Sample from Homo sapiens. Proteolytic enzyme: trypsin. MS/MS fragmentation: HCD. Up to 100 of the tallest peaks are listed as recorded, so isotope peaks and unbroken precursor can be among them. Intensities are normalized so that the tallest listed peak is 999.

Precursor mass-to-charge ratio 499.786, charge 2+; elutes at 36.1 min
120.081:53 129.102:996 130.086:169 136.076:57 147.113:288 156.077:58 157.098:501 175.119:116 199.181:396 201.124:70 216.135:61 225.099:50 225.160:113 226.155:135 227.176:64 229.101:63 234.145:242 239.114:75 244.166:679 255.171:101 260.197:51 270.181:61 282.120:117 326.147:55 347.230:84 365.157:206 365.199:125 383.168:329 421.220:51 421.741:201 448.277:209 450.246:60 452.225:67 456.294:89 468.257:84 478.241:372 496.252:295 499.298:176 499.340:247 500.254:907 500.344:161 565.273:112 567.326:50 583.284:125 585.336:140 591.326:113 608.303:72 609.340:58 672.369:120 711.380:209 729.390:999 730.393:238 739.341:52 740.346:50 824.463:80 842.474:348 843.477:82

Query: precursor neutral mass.
The calculation (m/z − 1.00728) × 2 returns 997.557 Da.

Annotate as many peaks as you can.
  147.113 y1 +K
  234.145 y2 +S
  347.230 y3 +I
  448.277 y4 +T
  585.336 y5 +H
  672.369 y6 +S
  729.390 y7 +G
  365.199 y7++
  842.474 y8 +I
  421.741 y8++
  157.098 b1 +(carb)-L
  270.181 b2 +I
  130.086 y1-NH3
  216.135 y2-H2O
  567.326 y5-H2O
  711.380 y7-H2O
  824.463 y8-H2O
  129.102 a1
  201.124 internal IS
  225.099 internal SH
  239.114 internal HT
  282.120 internal GSH
  326.147 internal SHT
  383.168 internal GSHT
  730.393 y7 13C
  843.477 y8 13C

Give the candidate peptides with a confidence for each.
(carb)-LIGSHTISK (99%)

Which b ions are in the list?
b1 and b2.

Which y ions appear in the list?
y1, y2, y3, y4, y5, y6, y7 and y8.